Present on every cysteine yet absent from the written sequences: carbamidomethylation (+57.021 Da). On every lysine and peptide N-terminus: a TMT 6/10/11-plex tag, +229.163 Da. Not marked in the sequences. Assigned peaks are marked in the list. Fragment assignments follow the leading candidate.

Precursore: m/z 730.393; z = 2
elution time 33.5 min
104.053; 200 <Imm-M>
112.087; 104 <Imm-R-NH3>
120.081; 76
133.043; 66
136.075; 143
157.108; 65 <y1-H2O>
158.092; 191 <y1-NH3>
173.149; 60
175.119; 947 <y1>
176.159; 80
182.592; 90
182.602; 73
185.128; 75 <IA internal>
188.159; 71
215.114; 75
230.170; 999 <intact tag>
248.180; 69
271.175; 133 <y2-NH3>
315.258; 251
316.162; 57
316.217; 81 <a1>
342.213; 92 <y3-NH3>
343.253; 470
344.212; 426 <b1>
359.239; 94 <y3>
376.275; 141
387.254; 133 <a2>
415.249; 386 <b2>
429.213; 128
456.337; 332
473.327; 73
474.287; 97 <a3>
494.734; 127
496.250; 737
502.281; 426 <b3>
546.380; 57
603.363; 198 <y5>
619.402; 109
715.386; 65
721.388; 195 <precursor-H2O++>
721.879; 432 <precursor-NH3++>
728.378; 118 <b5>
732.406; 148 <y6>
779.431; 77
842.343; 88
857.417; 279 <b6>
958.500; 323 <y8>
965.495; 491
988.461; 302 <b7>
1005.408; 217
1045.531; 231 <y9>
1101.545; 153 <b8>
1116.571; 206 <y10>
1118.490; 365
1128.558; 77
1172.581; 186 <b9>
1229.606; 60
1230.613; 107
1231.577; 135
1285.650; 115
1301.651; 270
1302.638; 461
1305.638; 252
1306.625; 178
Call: NASPEEMIAIR (99%)
PTMs: only the fixed ones | Elemental formula: C59[13C]4H107N16[15N]O20S | Theoretical neutral mass: 1458.7704 Da | Matched intensity: 54% | Bond coverage: 9 of 10 | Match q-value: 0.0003 | Stretches of unproven order: P4-E5
Likely interfering peptide: ILYCADYTGR/2 at m/z 730.87, with b2 456.337, y4 496.250, b3 619.402, b4 779.431, y7 842.343, b6 965.495, y8 1005.408, y9 1118.490, b7 1128.558, b8 1229.606

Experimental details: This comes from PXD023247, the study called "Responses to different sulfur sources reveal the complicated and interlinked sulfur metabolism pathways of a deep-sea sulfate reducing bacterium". Biological source: Oceanidesulfovibrio marinus. Experimental condition: run type: fraction series; strain: CS1; material: cells. The enzyme used for digestion was trypsin. Spectra were acquired by HCD fragmentation; the instrument was Q Exactive Plus.